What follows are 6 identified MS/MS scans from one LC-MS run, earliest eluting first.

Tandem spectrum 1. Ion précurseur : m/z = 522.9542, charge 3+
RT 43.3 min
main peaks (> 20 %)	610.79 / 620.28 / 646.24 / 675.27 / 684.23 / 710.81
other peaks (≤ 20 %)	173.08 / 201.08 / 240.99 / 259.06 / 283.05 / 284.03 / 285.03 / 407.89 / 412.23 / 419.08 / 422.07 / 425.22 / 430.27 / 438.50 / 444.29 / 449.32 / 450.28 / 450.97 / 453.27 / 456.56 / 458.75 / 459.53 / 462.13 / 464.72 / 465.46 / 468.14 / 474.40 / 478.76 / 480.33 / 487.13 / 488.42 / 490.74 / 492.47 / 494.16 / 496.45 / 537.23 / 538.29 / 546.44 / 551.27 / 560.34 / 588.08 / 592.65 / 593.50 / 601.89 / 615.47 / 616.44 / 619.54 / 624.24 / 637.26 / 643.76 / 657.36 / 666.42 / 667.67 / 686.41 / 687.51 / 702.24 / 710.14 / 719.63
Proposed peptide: SLKYTQRKLTAEE [99%]
Protein's organism: Schizosaccharomyces pombe
Neutral mass: 1565.841 Da
Annotated peaks: [(173.08, "a2"), (201.08, "b2"), (259.06, "y2-H2O"), (449.32, "y4"), (456.56, "y11+++"), (474.40, "b4-H2O or b12+++"), (610.79, "b10++"), (620.28, "y10++"), (646.24, "b11++"), (684.23, "y11++"), (710.81, "b12++")]

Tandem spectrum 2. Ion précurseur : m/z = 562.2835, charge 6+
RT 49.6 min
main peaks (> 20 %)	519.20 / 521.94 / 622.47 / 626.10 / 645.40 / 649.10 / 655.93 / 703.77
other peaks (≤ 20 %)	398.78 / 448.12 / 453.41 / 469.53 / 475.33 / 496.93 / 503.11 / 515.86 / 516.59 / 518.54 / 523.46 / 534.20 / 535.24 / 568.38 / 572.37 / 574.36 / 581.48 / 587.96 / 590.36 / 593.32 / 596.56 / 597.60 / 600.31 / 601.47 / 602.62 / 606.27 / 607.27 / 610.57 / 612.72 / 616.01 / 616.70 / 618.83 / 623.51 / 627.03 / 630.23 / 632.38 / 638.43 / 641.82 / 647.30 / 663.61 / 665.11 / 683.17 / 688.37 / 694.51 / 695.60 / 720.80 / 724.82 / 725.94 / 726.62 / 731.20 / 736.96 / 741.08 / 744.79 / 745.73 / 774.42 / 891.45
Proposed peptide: [+42.0106]-SDPARKSFTEQGKEKMTPDSSKSTLDKAKE [90%]
Protein's organism: Schizosaccharomyces pombe
Neutral mass: 3367.657 Da
Annotated peaks: [(475.33, "y4"), (590.36, "y5"), (645.40, "b11++"), (703.77, "y13++ or y6"), (736.96, "y20+++"), (891.45, "y8")]

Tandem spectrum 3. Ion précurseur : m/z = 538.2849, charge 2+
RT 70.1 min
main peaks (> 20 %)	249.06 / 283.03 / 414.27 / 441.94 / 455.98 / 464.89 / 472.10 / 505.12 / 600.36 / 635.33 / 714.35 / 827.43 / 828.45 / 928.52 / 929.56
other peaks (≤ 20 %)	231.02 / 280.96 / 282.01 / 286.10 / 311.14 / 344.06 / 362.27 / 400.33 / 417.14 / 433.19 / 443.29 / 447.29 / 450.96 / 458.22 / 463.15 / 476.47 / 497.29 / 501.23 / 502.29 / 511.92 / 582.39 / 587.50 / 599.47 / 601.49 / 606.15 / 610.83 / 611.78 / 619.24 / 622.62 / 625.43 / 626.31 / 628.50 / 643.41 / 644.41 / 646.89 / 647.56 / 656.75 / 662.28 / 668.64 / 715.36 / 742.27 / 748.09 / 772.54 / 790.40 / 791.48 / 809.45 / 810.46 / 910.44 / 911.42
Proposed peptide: DGLKSVNLTE [99%]
Protein's organism: Schizosaccharomyces pombe
Neutral mass: 1074.555 Da
Annotated peaks: [(231.02, "y2-H2O"), (249.06, "y2"), (286.10, "b3"), (362.27, "y3"), (414.27, "b4"), (458.22, "y4-H2O"), (464.89, "b9++"), (501.23, "b5"), (582.39, "b6-H2O"), (600.36, "b6"), (601.49, "b6 iso1"), (644.41, "y6-H2O"), (662.28, "y6"), (714.35, "b7"), (715.36, "b7 iso1"), (790.40, "y7"), (791.48, "y7 iso1"), (809.45, "b8-H2O"), (827.43, "b8"), (828.45, "b8 iso1"), (910.44, "b9-H2O"), (911.42, "b9-NH3"), (928.52, "b9"), (929.56, "b9 iso1")]

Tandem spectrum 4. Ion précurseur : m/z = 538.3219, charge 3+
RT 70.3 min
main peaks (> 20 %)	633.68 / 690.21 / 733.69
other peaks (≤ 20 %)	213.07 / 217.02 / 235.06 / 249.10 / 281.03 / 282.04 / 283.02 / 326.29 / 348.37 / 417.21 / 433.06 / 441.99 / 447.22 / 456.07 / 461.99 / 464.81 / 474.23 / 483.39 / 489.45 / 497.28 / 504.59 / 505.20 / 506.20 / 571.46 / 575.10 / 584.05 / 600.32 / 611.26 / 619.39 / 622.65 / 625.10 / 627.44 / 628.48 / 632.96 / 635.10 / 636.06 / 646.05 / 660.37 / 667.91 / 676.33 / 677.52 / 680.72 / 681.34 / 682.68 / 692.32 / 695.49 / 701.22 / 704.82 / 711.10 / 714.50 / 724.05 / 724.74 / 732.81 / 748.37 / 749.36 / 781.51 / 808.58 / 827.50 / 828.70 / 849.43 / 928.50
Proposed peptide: VIKETPLTKGVVISE [99%]
Protein's organism: Schizosaccharomyces pombe
Neutral mass: 1611.944 Da
Annotated peaks: [(213.07, "b2"), (235.06, "y2"), (447.22, "y4"), (571.46, "b5"), (584.05, "b11++"), (633.68, "b12++"), (681.34, "b13-H2O++ or b13-NH3++"), (690.21, "b13++"), (733.69, "b14++"), (748.37, "y14-H2O++"), (781.51, "b7")]

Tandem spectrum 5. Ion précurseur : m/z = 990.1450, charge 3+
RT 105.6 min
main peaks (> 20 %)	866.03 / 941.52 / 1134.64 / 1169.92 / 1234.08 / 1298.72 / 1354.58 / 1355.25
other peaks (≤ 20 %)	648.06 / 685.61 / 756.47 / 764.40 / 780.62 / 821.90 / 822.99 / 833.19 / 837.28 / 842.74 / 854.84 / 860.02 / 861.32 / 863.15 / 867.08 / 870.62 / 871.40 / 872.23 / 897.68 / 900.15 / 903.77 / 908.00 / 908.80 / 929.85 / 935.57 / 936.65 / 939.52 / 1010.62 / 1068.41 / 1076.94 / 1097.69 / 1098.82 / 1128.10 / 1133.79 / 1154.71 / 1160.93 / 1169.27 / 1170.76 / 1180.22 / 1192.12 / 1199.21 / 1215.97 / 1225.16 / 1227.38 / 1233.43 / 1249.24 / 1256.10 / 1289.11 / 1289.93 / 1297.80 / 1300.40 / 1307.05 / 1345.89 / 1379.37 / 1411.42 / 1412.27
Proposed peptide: VLVDLAGRDASGPFEDVGHSEDAQELLE [90%]
Protein's organism: Schizosaccharomyces pombe
Neutral mass: 2967.413 Da
Annotated peaks: [(822.99, "b24+++"), (866.03, "b25+++"), (903.77, "b26+++"), (908.00, "y16++"), (939.52, "b9"), (941.52, "b27+++"), (1010.62, "b10"), (1076.94, "b21++"), (1097.69, "b11"), (1098.82, "b11 iso1"), (1154.71, "b12"), (1169.92, "b23++"), (1354.58, "b26++"), (1411.42, "b27++")]

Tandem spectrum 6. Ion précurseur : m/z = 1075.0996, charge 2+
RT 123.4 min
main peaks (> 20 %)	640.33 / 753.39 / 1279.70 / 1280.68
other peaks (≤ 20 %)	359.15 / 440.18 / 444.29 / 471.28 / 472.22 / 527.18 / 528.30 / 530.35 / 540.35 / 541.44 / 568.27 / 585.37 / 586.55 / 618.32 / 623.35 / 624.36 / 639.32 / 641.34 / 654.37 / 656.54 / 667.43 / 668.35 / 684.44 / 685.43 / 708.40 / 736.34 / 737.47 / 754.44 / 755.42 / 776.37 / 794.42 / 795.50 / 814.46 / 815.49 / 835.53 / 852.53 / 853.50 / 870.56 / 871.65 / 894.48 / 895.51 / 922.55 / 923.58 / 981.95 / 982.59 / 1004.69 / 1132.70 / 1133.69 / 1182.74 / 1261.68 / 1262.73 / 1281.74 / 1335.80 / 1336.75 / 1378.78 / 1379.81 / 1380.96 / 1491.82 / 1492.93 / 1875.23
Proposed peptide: SVPFNLLVPIPGTPVGDAVKE [90%]
Protein's organism: Schizosaccharomyces pombe
Neutral mass: 2148.185 Da
Annotated peaks: [(527.18, "b5-H2O"), (618.32, "y6"), (640.33, "b6-H2O or y13++"), (753.39, "b7-H2O"), (814.46, "y8"), (815.49, "y8 iso1"), (852.53, "b8-H2O"), (870.56, "b8"), (871.65, "b8 iso1"), (1182.74, "y12"), (1261.68, "y13-H2O"), (1279.70, "y13"), (1280.68, "y13 iso1"), (1335.80, "b13"), (1336.75, "b13 iso1"), (1378.78, "y14"), (1379.81, "y14 iso1"), (1491.82, "y15"), (1492.93, "y15 iso1")]

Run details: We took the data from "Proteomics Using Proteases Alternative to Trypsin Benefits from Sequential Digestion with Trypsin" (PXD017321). The sample was obtained from Schizosaccharomyces pombe OY26. Conditions of this sample: strain: oy26; material: whole cell lysate; extract: in-gel digest with GluC. The proteins underwent Glu-C digestion. How were the spectra acquired? On LTQ Orbitrap Elite, using CID. Expect fragment mass errors of up to 0.5 m/z.